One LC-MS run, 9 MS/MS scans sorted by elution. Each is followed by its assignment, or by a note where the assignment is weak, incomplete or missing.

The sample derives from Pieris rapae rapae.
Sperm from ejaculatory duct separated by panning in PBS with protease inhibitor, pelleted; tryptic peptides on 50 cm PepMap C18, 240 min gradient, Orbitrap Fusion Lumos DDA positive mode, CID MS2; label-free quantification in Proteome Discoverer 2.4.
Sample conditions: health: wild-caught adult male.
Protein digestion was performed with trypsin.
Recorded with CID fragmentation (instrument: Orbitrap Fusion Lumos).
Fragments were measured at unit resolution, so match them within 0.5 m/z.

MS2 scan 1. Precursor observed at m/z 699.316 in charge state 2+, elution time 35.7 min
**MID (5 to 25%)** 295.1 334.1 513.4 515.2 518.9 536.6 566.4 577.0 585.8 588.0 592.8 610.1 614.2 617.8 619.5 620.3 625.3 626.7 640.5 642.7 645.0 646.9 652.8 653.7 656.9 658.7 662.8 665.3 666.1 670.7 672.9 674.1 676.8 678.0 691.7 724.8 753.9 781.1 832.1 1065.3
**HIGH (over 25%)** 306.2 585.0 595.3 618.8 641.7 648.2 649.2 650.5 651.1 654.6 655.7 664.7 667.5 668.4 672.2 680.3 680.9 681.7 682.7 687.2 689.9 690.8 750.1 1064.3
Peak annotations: no ion series assigned
Peptide: none found

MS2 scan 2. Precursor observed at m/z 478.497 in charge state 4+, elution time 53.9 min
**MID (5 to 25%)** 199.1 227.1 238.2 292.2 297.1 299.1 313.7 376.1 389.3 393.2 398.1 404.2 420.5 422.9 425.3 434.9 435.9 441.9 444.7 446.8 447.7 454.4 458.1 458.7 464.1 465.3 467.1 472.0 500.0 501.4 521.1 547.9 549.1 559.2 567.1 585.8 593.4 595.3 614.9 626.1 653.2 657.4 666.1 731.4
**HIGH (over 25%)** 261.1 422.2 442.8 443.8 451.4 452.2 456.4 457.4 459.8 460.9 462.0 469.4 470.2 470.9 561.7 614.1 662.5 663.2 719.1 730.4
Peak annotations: 261.1 = y2 | 376.1 = y3 | 585.8 = y10^2+ | 443.8 = y12^3+ | 292.2 = b4^2+ | 662.5 = b11^2+ | 719.1 = b12^2+ | 614.1 = b10^2+ or y11^2+
Peptide: KFFC(+57.02)TGEVKEPIVN(+0.98)NK
Conf.: fair, 80%
Close rivals: KFFC(+57.02)TGEVKEPIVNN(+0.98)K - speculative, 15%
The doubt is over which residue is modified.

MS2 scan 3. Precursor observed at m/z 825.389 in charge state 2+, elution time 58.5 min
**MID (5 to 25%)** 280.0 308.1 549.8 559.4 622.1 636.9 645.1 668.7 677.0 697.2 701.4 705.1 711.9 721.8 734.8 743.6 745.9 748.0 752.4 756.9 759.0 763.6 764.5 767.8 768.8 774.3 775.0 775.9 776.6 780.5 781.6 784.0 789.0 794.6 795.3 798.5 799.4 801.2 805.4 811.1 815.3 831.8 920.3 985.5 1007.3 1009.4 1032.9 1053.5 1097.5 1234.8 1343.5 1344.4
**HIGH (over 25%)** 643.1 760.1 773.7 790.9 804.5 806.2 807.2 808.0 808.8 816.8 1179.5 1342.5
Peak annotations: 920.3 = y8 | 1007.3 = y9 | 1179.5 = y11 | 1342.5 = y12 | 308.1 = b2 | 643.1 = b5 | 280.0 = a2 | 816.8 = parent-18^2+ | 1343.5 = y12 isotope
Peptide: (+57.02)-HIYGDSPNC(+57.02)AAFLK
Conf.: fair, 65%

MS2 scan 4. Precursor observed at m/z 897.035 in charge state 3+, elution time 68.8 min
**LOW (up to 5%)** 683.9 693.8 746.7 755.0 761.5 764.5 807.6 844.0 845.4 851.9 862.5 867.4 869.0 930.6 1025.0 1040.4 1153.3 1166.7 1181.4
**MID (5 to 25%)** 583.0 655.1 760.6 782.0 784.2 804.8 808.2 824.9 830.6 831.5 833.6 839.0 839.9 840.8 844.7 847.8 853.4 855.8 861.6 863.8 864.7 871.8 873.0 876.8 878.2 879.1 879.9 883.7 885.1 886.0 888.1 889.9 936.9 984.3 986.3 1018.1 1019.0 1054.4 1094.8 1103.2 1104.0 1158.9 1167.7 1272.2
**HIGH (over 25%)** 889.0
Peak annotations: 984.3 = y8 | 1018.1 = y16^2+ | 1103.2 = y18^2+ | 760.6 = b13^2+ | 853.4 = b14^2+ | 888.1 = b15-18^2+
Peptide: (+57.02)-DPSQGLYC(+57.02)HSDDSWSDAQC(+57.02)IYK
Conf.: speculative, 35%

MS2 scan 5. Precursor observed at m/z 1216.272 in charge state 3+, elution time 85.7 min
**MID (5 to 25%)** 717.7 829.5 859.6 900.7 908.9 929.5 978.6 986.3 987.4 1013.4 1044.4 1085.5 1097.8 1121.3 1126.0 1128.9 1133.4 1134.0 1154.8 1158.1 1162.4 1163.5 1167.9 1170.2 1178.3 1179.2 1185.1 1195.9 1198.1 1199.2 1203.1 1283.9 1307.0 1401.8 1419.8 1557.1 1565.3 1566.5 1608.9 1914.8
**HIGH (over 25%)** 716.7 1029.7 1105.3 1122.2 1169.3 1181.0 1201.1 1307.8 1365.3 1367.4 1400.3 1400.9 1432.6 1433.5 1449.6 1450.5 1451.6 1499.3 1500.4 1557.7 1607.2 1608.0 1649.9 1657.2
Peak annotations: 1432.6 = y13 | 929.5 = y17^2+ | 1029.7 = y19^2+ | 1307.0 = y26^2+ | 1400.3 = y28^2+ | 1449.6 = y29^2+ | 1499.3 = y30^2+ | 1557.1 = y31^2+ | 1607.2 = y32^2+ | 1657.2 = y33^2+ | 1105.3 = y33^3+ | 829.5 = b8-18 or b18-18^2+ | 986.3 = y9 or y18^2+ | 1433.5 = y13 isotope
Peptide: SFVVTDVVADGGSVALASLGPRDPPHDPQEGLDEAK picked at isotope +1
Conf.: good, 90%

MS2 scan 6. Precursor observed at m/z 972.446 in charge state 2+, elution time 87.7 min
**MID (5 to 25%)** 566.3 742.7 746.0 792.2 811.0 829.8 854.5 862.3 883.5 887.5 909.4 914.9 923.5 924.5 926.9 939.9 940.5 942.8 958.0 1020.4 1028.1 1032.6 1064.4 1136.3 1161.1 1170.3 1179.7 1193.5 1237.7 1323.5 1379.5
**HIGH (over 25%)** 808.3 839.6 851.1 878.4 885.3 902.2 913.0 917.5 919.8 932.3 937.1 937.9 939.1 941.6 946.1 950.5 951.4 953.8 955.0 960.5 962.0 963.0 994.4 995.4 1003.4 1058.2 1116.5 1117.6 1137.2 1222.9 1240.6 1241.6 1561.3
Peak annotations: 566.3 = y4 | 808.3 = y6 | 994.4 = y7 | 1240.6 = y9 | 887.5 = y13^2+ | 851.1 = b6 | 950.5 = b7 | 1136.3 = b8 | 932.3 = b7-18 | 963.0 = parent-18^2+
Peptide: (+57.02)-LNVC(+57.02)C(+57.02)FVWNQYEVR
Conf.: speculative, 35%

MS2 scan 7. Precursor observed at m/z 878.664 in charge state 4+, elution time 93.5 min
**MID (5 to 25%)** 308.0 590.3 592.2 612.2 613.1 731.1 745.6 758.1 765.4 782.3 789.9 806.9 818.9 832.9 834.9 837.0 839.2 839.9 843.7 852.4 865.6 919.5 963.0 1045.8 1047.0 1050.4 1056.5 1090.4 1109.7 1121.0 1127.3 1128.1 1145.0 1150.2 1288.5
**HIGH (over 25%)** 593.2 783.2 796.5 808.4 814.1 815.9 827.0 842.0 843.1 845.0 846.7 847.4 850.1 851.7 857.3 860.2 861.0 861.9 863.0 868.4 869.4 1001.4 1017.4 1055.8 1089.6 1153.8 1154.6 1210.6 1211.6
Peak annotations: 758.1 = y12^2+ | 1017.4 = y16^2+ | 1089.6 = y18^2+ | 1210.6 = y20^2+ | 1055.8 = y27^3+ | 850.1 = b7
Peptide: WC(+57.02)SSTLDQILESGDQLYQDSYLHFRPHSK picked at isotope +1
Conf.: good, 90%

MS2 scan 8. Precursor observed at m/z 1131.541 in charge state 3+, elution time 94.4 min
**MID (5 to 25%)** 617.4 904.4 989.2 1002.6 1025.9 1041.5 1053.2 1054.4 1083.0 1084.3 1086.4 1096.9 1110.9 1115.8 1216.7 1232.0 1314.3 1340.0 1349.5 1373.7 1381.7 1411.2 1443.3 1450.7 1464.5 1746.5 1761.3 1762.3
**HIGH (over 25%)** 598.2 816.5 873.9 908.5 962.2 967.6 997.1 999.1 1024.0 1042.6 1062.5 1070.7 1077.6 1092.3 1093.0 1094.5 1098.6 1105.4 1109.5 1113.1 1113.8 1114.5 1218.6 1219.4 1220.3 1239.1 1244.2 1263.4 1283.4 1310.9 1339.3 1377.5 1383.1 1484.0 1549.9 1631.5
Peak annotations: 816.5 = y7 | 1263.4 = y11 | 873.9 = y16^2+ | 1024.0 = y19^2+ | 1218.6 = y22^2+ | 1339.3 = y24^2+ | 1084.3 = b9 | 1381.7 = b25^2+ | 598.2 = b5-18
Peptide: EVC(+57.02)NLVIQQC(+57.02)TNSVDPASIFQGDADEQLIK picked at isotope +1
Conf.: tentative, 55%

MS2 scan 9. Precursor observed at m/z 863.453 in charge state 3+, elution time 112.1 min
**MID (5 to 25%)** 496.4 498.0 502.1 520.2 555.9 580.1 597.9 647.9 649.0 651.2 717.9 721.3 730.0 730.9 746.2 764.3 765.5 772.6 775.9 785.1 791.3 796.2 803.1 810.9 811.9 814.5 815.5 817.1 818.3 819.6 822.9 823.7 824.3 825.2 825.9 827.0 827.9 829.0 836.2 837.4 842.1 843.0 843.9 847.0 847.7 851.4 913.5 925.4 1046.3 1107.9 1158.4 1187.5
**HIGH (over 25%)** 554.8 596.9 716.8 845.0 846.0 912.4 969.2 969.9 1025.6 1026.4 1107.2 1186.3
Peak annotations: 496.4 = y4 | 775.9 = y13^2+ | 912.4 = y16^2+ | 969.2 = y17^2+ | 1025.6 = y18^2+ | 1107.2 = y19^2+ | 1186.3 = y21^2+ | 651.2 = b6 | 764.3 = b7 | 851.4 = b8 | 520.2 = b5-18
Peptide: DTGTYILSSVDEIQLLLDDHIVK picked at isotope +1
Conf.: good, 90%